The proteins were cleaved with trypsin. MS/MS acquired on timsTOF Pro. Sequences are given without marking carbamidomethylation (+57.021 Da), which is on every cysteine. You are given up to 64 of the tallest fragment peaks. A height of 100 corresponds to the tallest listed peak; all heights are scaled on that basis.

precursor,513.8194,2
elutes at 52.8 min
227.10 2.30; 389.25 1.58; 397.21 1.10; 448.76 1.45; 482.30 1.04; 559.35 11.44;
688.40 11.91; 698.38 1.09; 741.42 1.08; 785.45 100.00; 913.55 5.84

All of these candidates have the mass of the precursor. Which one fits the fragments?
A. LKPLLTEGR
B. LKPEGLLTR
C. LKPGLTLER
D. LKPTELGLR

B. The b and y ions that match come to 3 for A, 5 for B, 3 for C and 3 for D.

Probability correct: 99%
Annotated peaks: int. PE = 227.10, y(3) = 389.25, int. PEGL = 397.21, y(8)-NH3^2+ = 448.76, y(5) = 559.35, y(6) = 688.40, y(7) = 785.45, y(8) = 913.55